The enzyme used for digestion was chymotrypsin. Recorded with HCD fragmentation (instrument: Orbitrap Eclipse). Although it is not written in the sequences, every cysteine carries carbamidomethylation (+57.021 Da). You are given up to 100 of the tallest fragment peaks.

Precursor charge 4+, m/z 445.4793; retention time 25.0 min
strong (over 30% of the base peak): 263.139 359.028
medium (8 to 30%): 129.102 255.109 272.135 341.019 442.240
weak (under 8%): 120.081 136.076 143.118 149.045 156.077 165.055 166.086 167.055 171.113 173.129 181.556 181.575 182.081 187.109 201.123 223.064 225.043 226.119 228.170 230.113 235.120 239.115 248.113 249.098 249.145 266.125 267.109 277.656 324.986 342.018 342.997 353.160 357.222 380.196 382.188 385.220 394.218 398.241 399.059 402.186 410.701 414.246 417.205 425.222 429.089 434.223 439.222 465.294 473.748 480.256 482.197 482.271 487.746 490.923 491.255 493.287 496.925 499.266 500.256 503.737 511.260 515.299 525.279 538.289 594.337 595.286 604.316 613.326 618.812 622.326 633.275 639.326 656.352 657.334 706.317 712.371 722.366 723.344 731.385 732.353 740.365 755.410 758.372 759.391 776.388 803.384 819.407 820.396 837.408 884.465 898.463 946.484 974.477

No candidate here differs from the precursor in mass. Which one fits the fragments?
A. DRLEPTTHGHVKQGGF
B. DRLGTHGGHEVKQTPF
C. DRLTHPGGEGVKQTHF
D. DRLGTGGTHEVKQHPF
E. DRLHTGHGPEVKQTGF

Option D: DRLGTGGTHEVKQHPF. Looking at matched b and y ions, we get 5 for A, 6 for B, 3 for C, 12 for D and 3 for E.

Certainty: very high, 99%
Peaks accounted for:
263.14  y2
442.24  b4
255.11  b2-NH3
272.14  b2
120.08  Imm-F
740.37  b8-H2O
385.22  b3
618.81  y11^2
357.22  a3
511.26  y8^2
414.25  a4
493.29  int. VKQH
425.22  b4-NH3
439.22  b9-H2O^2
758.37  b8
656.35  y5
394.22  int. KQH
382.19  y3-H2O
503.74  b10-H2O^2
884.47  y7
434.22  y7-NH3^2
525.28  b5-H2O
657.33  b7
166.09  y1
755.41  y6
639.33  b7-H2O